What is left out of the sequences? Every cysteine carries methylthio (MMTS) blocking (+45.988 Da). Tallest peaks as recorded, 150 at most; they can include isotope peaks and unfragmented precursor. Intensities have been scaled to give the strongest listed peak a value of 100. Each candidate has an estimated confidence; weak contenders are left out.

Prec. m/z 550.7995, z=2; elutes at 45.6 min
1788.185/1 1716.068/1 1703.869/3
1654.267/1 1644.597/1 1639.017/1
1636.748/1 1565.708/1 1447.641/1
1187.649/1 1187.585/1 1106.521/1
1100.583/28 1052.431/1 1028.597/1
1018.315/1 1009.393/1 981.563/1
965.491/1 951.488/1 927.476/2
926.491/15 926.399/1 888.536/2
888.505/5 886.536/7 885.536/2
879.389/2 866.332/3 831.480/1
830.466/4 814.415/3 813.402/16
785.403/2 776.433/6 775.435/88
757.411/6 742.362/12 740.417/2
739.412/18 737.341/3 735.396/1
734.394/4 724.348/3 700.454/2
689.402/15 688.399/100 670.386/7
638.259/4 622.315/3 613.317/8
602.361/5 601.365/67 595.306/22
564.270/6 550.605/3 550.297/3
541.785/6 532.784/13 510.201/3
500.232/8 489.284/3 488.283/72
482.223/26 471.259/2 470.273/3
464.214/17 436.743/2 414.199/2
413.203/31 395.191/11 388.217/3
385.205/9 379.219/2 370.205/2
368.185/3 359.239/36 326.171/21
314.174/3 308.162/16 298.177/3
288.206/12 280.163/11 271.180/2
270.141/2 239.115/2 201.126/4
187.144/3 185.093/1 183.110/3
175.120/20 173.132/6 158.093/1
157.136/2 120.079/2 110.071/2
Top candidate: (pyro)-QTLSSLEAIR
P(correct): 99%
Mods: cyclisation to pyroglutamate on the N-terminus | Bond coverage: 8 of 9 | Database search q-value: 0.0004 | Observed mass: 1099.584 Da
Marked peaks: 688.399 [y6] | 775.435 [y7] | 488.283 [y4] | 601.365 [y5] | 359.239 [y3] | 413.203 [b4] | 1100.583 [precursor] | 482.223 [b5-H2O] | 595.306 [b6-H2O] | 326.171 [b3] | 175.120 [y1] | 308.162 [b3-H2O] | 813.402 [b8] | 689.402 [y6 isotope] | 926.491 [b9] | 288.206 [y2] | 742.362 [b7] | 395.191 [b4-H2O] | 385.205 [a4] | 613.317 [b6] | 500.232 [b5] | 670.386 [y6-H2O] | 776.433 [y7 isotope] | 541.785 [precursor-H2O++] | 757.411 [y7-H2O] | 173.132 [internal LS-CO] | 888.505 [y8] | 602.361 [y5 isotope] | 201.126 [internal LS] | 388.217 [y7++] | 470.273 [y4-H2O] | 298.177 [a3] | 489.284 [y4 isotope] | 314.174 [internal LEA] | 814.415 [b8 isotope] | 724.348 [b7-H2O] | 183.110 [internal LS-H2O] | 414.199 [b4 isotope] | 471.259 [y4-NH3] | 379.219 [y7-H2O++] | 271.180 [y2-NH3] | 785.403 [a8] | 158.093 [y1-NH3] | 185.093 [a2]

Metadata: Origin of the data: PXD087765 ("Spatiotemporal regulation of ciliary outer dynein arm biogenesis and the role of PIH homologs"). Species: Trypanosoma brucei. Experimental condition: genotype: PIH1D1 RNAi knockdown. Digestion: trypsin. MS/MS acquired on TripleTOF 5600.